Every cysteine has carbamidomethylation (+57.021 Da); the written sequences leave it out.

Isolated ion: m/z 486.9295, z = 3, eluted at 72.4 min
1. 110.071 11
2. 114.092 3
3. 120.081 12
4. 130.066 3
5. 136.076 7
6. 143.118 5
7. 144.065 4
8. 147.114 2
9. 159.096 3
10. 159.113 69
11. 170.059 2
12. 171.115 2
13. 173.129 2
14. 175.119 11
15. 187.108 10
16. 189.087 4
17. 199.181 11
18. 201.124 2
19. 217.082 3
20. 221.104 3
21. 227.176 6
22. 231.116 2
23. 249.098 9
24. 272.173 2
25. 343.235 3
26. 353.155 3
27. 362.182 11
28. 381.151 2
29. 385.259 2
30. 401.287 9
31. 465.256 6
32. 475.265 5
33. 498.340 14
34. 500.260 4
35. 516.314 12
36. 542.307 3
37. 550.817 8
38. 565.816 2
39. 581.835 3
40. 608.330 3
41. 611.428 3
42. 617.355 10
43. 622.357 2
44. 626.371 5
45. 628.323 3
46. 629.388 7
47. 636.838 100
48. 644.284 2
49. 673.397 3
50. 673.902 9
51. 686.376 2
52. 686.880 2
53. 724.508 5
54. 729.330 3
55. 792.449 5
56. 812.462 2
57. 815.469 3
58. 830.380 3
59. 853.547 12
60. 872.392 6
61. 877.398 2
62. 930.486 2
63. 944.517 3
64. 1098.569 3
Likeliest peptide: SVGDREWLDLLR - 0.99
Formula: C64H103N19O20
Calculated mass: 1457.7627 Da
Share of listed intensity explained: 55%
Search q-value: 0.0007
Observed mass: 1457.767 Da
Fragment matches: 636.84 -> y(10)++, 159.11 -> a(2), 516.31 -> y(4), 199.18 -> int LL-CO, 175.12 -> y(1), 187.11 -> b(2), 401.29 -> y(3), 550.82 -> y(8)++, 629.39 -> y(5), 227.18 -> int LL, 830.38 -> b(7), 608.33 -> y(9)++, 944.52 -> y(7), 815.47 -> y(6), 628.32 -> y(10)-NH3++, 542.31 -> y(8)-NH3++, 686.88 -> y(11)++ isotope, 686.38 -> y(11)++

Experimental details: The sample was prepared from Mus musculus. Experimental condition: material: primary myoblasts; genotype: floxed control (Tnf flox); time: 2 days differentiation; extract: cytoplasmic protein fraction. Proteolysis was carried out with trypsin. The peptide ions were fragmented by HCD; the mass spectrometer was Orbitrap Exploris 480.